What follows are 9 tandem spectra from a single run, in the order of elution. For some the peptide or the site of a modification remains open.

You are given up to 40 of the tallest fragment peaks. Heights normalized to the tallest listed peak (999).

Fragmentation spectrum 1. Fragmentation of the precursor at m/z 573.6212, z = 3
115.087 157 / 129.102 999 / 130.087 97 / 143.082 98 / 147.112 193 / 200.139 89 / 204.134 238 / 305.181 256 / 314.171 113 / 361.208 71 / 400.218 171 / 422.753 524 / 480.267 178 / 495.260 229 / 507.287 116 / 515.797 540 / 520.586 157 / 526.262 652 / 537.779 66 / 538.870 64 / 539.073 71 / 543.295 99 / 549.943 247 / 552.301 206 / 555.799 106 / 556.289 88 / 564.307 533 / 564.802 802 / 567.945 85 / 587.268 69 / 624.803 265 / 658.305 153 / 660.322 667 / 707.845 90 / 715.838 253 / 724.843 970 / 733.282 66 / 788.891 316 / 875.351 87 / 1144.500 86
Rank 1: AAKEAC(+71.04)DDGRGVAVTGK, 90%
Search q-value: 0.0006
Order not shown by the fragments: G9-A13
Explained peaks: y1 (147.112); y2 (204.134); y3 (305.181); y9^2 (422.753); y10^2 (480.267); y11^2 (537.779); y12^2 (624.803); y13^2 (660.322); y14^2 (724.843); y15^2 (788.891); y15^3 (526.262); y16^3 (549.943); b2 (143.082); b4 (400.218); b8 (875.351); b13^2 (658.305); b14^2 (707.845); y1-18 (129.102); y1-17 (130.087); y14-18^2 (715.838); a2 (115.087); parent-17^3 (567.945); AK internal (200.139)

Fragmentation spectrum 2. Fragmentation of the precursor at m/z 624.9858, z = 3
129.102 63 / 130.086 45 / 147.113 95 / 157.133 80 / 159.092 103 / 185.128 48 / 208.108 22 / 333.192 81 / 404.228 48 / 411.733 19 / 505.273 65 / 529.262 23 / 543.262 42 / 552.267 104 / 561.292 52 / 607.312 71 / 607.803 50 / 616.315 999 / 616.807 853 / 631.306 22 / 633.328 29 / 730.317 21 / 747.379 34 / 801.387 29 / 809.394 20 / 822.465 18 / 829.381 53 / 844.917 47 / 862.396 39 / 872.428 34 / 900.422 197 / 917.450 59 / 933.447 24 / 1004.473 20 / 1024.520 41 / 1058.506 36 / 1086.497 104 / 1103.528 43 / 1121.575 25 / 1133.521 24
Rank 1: ALANEIKEAAN(+0.98)NQGSSVR, 90%; alternatively ALANEIKEAANN(+0.98)QGSSVR, 5%
Too few site-determining ions to place the modification firmly.
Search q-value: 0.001
Order not shown by the fragments: A1-L2, N4-I6, G14-R18
Explained peaks, taking the likeliest candidate: y5 (505.273); y6 (633.328); y7 (747.379); y8 (862.396); y9 (933.447); y10 (1004.473); y11 (1133.521); y12^2 (631.306); y15^2 (809.394); y16^2 (844.917); b2 (185.128); y6-17 (616.315); a2 (157.133)

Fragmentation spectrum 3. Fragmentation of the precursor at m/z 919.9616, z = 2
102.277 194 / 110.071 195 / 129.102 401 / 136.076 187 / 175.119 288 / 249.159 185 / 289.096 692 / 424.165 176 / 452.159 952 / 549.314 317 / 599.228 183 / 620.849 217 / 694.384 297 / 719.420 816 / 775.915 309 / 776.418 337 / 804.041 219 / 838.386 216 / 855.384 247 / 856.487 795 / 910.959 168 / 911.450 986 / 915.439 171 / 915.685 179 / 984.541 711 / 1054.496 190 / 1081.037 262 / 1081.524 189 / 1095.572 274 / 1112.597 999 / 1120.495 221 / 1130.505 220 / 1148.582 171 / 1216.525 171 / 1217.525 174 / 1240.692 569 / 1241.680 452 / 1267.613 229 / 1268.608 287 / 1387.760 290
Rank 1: C(+71.04)NYFKQQHGLGAVFR, 75%; alternatively other, 25%
Explained peaks: y1 (175.119); y5 (549.314); y7 (719.420); y8 (856.487); y9 (984.541); y10 (1112.597); y11 (1240.692); y11^2 (620.849); y12 (1387.760); y12^2 (694.384); y13^2 (775.915); b2 (289.096); b3 (452.159); b4 (599.228); b6 (855.384); b8 (1120.495); y10-17 (1095.572); a3 (424.165); parent-18^2 (910.959); parent-17^2 (911.450); Imm-H (110.071); Imm-Y (136.076); y13^2+i (776.418)

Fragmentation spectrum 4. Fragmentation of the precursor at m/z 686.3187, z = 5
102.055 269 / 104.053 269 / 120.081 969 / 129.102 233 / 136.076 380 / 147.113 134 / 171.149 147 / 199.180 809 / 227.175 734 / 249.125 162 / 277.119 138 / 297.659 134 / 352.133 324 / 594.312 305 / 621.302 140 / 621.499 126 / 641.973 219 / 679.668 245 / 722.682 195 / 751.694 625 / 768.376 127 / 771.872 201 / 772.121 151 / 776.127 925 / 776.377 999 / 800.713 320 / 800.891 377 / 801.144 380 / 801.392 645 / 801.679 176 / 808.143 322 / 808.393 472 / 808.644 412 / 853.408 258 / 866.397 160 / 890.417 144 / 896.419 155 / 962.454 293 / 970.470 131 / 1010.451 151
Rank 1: MGYLFEEGTFSEIGMHVRHNC(+71.04)HNFGMGKK, 30%; alternatively other, 70%
Explained peaks: y1 (147.113); y16^2 (962.454); y16^3 (641.973); y17^3 (679.668); y18^3 (722.682); y19^3 (751.694); y20^3 (800.713); y22^3 (853.408); y23^3 (896.419); b3 (352.133); y1-18 (129.102); Imm-E (102.055); Imm-M (104.053); Imm-F (120.081); Imm-Y (136.076)

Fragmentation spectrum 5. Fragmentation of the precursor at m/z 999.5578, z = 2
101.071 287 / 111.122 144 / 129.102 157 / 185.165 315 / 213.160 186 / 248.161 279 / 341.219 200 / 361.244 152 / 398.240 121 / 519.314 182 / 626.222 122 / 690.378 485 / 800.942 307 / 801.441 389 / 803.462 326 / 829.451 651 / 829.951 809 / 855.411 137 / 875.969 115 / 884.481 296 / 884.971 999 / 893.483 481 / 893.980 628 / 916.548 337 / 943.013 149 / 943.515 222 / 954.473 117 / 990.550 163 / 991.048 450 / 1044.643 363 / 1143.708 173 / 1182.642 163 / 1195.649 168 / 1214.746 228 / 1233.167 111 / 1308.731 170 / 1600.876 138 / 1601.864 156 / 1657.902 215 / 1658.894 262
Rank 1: LVQGPC(+71.04)DAVKLLGNGTLTK, 70%; alternatively other, 30%
Explained peaks: y2 (248.161); y3 (361.244); y5 (519.314); y7 (690.378); y8 (803.462); y9 (916.548); y10 (1044.643); y11 (1143.708); y12 (1214.746); y15 (1600.876); y15^2 (800.942); y16 (1657.902); y16^2 (829.451); y17^2 (893.483); y18^2 (943.013); b2 (213.160); b3 (341.219); b4 (398.240); b8 (855.411); b9 (954.473); b11 (1195.649); b12 (1308.731); y1-18 (129.102); y17-18^2 (884.481); y17-17^2 (884.971); a2 (185.165); parent-18^2 (990.550); parent-17^2 (991.048); Imm-Q (101.071); y15^2+i (801.441); y16^2+i (829.951); y17^2+i (893.980); y18^2+i (943.515); y16+i (1658.894)

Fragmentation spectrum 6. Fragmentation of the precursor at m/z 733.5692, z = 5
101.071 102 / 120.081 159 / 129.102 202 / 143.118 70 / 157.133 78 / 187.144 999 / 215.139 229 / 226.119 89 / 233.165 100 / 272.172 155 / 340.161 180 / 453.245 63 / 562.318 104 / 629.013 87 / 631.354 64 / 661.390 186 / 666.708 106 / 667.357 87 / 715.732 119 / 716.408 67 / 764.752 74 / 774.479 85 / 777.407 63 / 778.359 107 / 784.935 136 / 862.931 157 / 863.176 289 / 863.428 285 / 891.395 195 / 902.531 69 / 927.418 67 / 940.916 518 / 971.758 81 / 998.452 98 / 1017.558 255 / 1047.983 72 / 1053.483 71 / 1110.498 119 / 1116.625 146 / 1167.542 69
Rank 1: TLSSGRASYSMEPSHFEQVPQNLVDQIVSEKAK as its M+1 isotope, 90%
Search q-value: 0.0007
Order not shown by the fragments: T1-L2, S3-Q18, P20-L23, S29-K33
Explained peaks: y5 (562.318); y6 (661.390); y7 (774.479); y8 (902.531); y9 (1017.558); y10 (1116.625); y14^2 (784.935); b2 (215.139); b18^2 (998.452); b19^2 (1047.983); y1-18 (129.102); a2 (187.144); PQ internal (226.119); PQN internal (340.161); QVPQ internal (453.245); Imm-Q (101.071); Imm-F (120.081)

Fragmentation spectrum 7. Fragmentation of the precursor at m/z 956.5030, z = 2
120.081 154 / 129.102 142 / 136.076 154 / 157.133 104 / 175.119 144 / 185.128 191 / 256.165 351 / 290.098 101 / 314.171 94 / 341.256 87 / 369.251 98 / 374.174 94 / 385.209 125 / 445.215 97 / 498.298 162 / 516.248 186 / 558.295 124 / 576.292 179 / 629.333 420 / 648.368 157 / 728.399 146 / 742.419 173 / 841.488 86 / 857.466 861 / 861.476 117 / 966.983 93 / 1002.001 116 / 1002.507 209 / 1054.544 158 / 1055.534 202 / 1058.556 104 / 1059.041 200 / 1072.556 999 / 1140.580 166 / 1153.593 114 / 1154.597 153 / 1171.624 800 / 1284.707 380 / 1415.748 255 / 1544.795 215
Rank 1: not identified

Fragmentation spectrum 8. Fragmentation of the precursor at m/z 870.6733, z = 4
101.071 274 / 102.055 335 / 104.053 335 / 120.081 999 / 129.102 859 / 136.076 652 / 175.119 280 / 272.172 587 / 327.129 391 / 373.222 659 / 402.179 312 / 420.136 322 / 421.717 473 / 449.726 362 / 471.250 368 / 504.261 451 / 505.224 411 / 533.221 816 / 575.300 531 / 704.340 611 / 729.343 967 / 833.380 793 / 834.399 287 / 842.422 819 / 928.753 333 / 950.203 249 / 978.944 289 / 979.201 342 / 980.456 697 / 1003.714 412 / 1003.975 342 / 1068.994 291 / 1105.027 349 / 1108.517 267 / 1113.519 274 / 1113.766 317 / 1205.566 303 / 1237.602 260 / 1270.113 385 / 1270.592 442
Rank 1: MC(+71.04)GGIPVIVETTAENGWKLTAEQFEEAMTPR, 65%; alternatively other, 35%
Explained peaks: y1 (175.119); y2 (272.172); y3 (373.222); y4 (504.261); y5 (575.300); y6 (704.340); y7 (833.380); y8 (980.456); y9 (1108.517); y18^2 (1068.994); y21^2 (1205.566); y22^2 (1270.113); b4 (420.136); b5 (533.221); b7 (729.343); b8 (842.422); a5 (505.224); C(+71.04)GGI internal (402.179); Imm-Q (101.071); Imm-E (102.055); Imm-M (104.053); Imm-F (120.081)

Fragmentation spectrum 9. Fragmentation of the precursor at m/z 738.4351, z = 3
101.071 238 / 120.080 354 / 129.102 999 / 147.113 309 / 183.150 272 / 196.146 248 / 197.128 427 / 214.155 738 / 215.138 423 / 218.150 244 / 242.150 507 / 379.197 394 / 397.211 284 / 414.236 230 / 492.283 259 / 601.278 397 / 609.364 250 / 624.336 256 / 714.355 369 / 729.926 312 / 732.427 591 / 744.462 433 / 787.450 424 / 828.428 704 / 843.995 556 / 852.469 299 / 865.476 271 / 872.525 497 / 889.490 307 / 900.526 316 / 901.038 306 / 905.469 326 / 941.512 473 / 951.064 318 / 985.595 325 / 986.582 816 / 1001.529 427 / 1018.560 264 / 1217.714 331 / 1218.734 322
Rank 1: QLATLIDAGLPLLQSLNVLAK with a sodium ion in place of a proton (+21.982 Da) (unlocalised), 90%
Explained peaks: y1 (147.113); y2 (218.150); y7 (744.462); y8 (872.525); y9 (985.595); y15^2 (787.450); y16^2 (843.995); y17^2 (900.526); y18^2 (951.064); y19^2 (986.582); b2 (242.150); b4 (414.236); b9 (905.469); b10 (1018.560); y1-18 (129.102); b4-17 (397.211); b10-17 (1001.529); a1 (101.071); a2 (214.155); parent-18^3 (732.427); TL-18 internal (197.128); TL internal (215.138)

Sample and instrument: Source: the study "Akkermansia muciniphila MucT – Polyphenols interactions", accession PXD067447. Sample species: Akkermansia muciniphila ATCC BAA-835. Protease for the digest: trypsin. Mass spectrometer Orbitrap Exploris 480, fragmentation HCD.